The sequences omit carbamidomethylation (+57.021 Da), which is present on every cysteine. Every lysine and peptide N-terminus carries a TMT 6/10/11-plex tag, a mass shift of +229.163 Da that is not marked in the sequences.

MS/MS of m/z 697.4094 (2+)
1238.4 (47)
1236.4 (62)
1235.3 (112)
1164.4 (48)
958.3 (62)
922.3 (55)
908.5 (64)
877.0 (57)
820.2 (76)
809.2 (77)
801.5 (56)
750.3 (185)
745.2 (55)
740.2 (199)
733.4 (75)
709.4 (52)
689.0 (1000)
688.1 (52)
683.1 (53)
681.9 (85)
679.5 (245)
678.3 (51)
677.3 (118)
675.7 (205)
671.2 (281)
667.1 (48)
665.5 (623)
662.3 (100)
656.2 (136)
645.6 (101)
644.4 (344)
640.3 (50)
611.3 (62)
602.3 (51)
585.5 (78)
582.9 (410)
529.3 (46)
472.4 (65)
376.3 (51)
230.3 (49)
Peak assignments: 376.3 -> y1; 472.4 -> b2; 585.5 -> b3
Sequence: ELIMSNTK (prob. 0.95)
Precursor error: -0.7 ppm; Protein match: Intersectin-2 (ITSN2, Q9NZM3); Protein positions: 1259-1266; Organism: Homo sapiens; Neutral mass: 1392.804 Da; Order not fixed by the main ion series: E1-L2, M4-T7

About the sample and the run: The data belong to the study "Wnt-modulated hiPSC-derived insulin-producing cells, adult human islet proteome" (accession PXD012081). Organism of origin: Homo sapiens. Conditions of this sample: run type: fraction series; material: hiPSC-derived pancreatic endocrine cells and adult pancreatic islets (mixed in TMT pool); extract: basic pH reversed-phase peptide fraction. Protease used: trypsin. The peptide ions were fragmented by CID; the mass spectrometer was Orbitrap Fusion. Fragment m/z values are accurate only to about 0.5.